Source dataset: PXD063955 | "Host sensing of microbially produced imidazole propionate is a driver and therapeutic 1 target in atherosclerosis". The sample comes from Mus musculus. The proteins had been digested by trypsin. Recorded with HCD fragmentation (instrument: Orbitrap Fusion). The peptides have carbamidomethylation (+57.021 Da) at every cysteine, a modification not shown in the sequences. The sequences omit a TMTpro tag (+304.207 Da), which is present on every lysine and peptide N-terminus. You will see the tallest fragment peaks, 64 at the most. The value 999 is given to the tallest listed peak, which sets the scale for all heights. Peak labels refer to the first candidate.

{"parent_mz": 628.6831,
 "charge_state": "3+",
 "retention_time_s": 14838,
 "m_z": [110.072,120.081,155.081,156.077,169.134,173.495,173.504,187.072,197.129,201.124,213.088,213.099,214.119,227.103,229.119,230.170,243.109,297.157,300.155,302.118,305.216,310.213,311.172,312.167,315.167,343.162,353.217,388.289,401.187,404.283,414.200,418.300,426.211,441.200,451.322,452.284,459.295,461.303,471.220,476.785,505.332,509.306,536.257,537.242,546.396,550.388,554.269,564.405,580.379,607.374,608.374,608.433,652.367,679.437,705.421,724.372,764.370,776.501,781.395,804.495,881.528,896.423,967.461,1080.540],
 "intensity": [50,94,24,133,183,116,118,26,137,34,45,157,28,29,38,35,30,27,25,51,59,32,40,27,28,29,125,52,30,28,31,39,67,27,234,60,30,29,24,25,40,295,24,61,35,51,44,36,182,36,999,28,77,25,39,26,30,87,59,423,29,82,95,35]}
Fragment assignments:
110.072 imm. H
120.081 imm. F
156.077 y1
169.134 internal VP-CO
187.072 internal AD
197.129 internal VP
213.099 y2
214.119 internal NV
243.109 internal QN
300.155 internal IAD
305.216 tag ion
310.213 internal PVI
312.167 y3
343.162 internal DGGI
353.217 internal GVPV
426.211 y4
452.284 b1
509.306 b2
537.242 y5-NH3
554.269 y5
580.379 a3
608.374 b3
705.421 b4
724.372 y7
764.370 y8-NH3
776.501 a5
781.395 y8
804.495 b5
896.423 y9
967.461 y10
1080.540 y11
Possible peptides:
#1 FGVPVIADGGIQNVGH	high
Modified residues: only the fixed ones | Matched intensity: 71% | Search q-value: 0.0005 | From protein: Inosine-5'-monophosphate dehydrogenase 2 (Impdh2, P24547) | Location: 357-372 | Organism: Mus musculus | Residues whose order the peaks leave open: G10-I11